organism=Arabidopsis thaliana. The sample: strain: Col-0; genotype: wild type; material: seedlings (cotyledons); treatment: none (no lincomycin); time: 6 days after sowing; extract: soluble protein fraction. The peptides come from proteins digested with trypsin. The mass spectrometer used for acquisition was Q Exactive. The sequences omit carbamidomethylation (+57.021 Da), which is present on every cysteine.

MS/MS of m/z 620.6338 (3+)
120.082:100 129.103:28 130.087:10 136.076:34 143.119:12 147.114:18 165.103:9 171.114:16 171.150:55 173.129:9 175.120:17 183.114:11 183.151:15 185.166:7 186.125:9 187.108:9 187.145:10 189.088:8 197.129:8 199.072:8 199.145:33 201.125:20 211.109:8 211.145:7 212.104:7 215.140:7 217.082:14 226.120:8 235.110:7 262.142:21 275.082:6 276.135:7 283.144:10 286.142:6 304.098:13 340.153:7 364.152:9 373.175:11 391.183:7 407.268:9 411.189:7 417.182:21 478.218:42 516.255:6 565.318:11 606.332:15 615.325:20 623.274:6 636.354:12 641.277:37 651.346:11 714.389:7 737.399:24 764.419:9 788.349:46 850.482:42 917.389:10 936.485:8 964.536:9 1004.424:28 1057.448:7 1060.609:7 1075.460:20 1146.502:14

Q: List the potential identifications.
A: VVIGMDVAASEFYSEDK
Probability: 99%

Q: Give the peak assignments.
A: immonium F (120.082); a_2 (171.150); y_6 (788.349); y_4 (478.218); y_5 (641.277); immonium Y (136.076); b_2 (199.145); y_8 (1004.424); y_1-H2O (129.103); y_2 (262.142); internal IGMD (417.182); y_9 (1075.460); b_6 (615.325); y_1 (147.114); internal IG (171.114); y_10 (1146.502); internal SE (217.082); internal GMD (304.098); internal IG-CO (143.119); y_3-H2O (373.175); y_1-NH3 (130.087); y_7 (917.389); internal SEF (364.152); internal SE-H2O (199.072); internal SE-CO (189.088); y_9-H2O (1057.448); b_7 (714.389); y_3 (391.183); internal DVA (286.142)

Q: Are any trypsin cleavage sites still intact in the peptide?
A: No.